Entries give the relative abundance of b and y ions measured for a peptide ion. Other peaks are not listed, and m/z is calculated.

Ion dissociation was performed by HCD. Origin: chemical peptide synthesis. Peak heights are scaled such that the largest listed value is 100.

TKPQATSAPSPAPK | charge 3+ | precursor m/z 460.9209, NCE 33
147.1128 16 y1
230.1499 11 b2
244.1656 43 y2
298.6738 55 y6++
315.2027 6 y3
412.2554 52 y4
499.2875 22 y5
526.2984 5 b5
596.3402 100 y6
627.3461 5 b6
667.3774 11 y7
714.3781 12 b7
754.4094 24 y8
785.4152 11 b8

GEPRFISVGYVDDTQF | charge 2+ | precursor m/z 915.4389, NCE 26
166.0863 5 y1
187.0713 8 b2
294.1448 61 y2
395.1925 25 y3
440.2252 11 b4
472.2534 3 b9++
510.2195 5 y4
553.7851 19 b10++
587.2936 11 b5
603.3193 11 b11++
625.2464 11 y5
660.8328 9 b12++
700.3777 84 b6
718.3463 14 b13++
724.3148 18 y6
768.8701 46 b14++
787.4097 31 b7
822.4069 62 y14++
832.8994 35 b15++
886.4781 100 b8
943.4996 30 b9
1043.4680 7 y9
1106.5629 75 b10
1130.5000 16 y10
1205.6313 85 b11
1243.5841 2 y11
1320.6583 31 b12
1435.6852 30 b13
1536.7329 34 b14

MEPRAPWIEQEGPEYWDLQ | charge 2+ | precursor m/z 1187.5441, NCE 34
147.0764 87 y1
260.1605 59 y2
561.2667 15 y4
585.2814 100 b5
868.4134 51 b7
981.4975 77 b8
1110.5400 72 b9
1238.5986 28 b10
1367.6412 100 b11
1424.6627 80 b12
1650.7581 59 b14
1813.8214 30 b15

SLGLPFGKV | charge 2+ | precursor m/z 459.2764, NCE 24
118.0863 3 y1
201.1234 32 b2
246.1812 2 y2
258.1448 41 b3
274.1656 3 y5++
303.2027 5 y3
330.7076 1 y6++
371.2289 15 b4
400.7369 1 b8++
415.7604 2 y8++
450.2711 7 y4
468.2816 1 b5
547.3239 100 y5
615.3501 1 b6
660.4079 5 y6
717.4294 92 y7
800.4665 2 b8
830.5134 1 y8

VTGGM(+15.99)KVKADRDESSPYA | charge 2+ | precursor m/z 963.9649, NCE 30
201.1234 5 b2
253.1183 12 y2
350.1711 100 y3
437.2031 14 y4
462.2017 7 b5
590.2966 17 b6
637.8297 10 b12++
653.2777 5 y6
689.3651 32 b7
702.3510 11 b13++
733.3677 6 y13++
745.8670 7 b14++
789.3831 40 b15++
817.4600 10 b8
835.3961 5 y15++
837.9094 14 b16++
863.9069 30 y16++
914.4307 39 y17++
919.4411 49 b17++
924.4058 30 y8
1003.5241 12 b10
1039.4327 22 y9
1110.4698 36 y10
1238.5648 54 y11
1274.6521 6 b12
1337.6332 36 y12
1465.7281 9 y13
1577.7588 9 b15

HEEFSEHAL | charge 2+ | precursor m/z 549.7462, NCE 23
132.1019 1 y1
203.1390 7 y2
267.1088 19 b2
340.1979 7 y3
396.1514 4 b3
448.6803 95 b7++
469.2405 1 y4
484.1989 100 b8++
543.2198 3 b4
556.2725 3 y5
630.2518 2 b5
703.3409 5 y6
759.2944 22 b6
832.3835 19 y7
896.3533 6 b7
961.4261 18 y8

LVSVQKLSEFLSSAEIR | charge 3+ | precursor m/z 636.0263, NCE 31
175.1190 9 y1
213.1598 33 b2
288.2030 12 y2
300.1918 7 b3
331.6770 3 y6++
399.2602 2 b4
417.2456 6 y3
488.2827 17 y4
492.7899 2 b9++
527.3188 3 b5
566.3240 4 b10++
575.3148 31 y5
626.3326 3 y11++
655.4138 2 b6
662.3468 100 y6
690.3801 10 y12++
745.4167 8 b14++
754.4094 13 y13++
768.4978 4 b7
775.4308 25 y7
803.9436 4 y14++
847.4596 82 y15++
896.9938 14 y16++
922.4993 15 y8
984.5724 12 b9
1051.5419 7 y9
1131.6409 12 b10
1138.5739 22 y10
1251.6580 15 y11
1379.7529 4 y12

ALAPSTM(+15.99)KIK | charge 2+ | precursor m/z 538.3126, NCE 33
147.1128 11 y1
185.1284 94 b2
256.1656 17 b3
260.1969 3 y2
362.2071 2 y6++
388.2918 3 y3
410.7335 100 y7++
446.2520 33 y8++
502.7941 1 y9++
535.3272 4 y4
636.3749 10 y5
723.4069 27 y6
820.4597 87 y7
891.4968 31 y8

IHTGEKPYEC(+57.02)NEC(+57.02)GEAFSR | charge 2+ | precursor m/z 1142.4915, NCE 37
175.1190 12 y1
251.1503 100 b2
262.1510 6 y2
352.1979 25 b3
409.2194 13 y3
480.2565 15 y4
538.2620 15 b5
809.8167 4 y13++
826.3512 15 y7
873.8641 6 y14++
1017.4200 4 y17++
1069.4368 9 y9
1085.9495 7 y18++
1229.4674 20 y10
1358.5100 9 y11
1521.5734 8 y12
1618.6261 73 y13
1746.7211 7 y14
1932.7850 6 y16

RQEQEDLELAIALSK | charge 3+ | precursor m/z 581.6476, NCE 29
147.1128 4 y1
234.1448 20 y2
266.1787 1 y5++
271.6377 2 b4++
285.1670 8 b2
301.6972 1 y6++
336.1590 5 b5++
347.2289 14 y3
358.2393 7 y7++
393.6725 15 b6++
414.2096 11 b3
418.2660 32 y4
450.2145 10 b7++
514.7358 17 b8++
531.3501 48 y5
542.2681 22 b4
571.2778 10 b9++
602.3872 82 y6
606.7964 10 b10++
663.3384 1 b11++
671.3107 15 b5
698.8570 1 b12++
715.4713 74 y7
786.3376 100 b6
844.5139 41 y8
899.4218 40 b7
957.5979 8 y9
1028.4644 68 b8
1072.6249 4 y10
1141.5483 4 b9
1212.5854 6 b10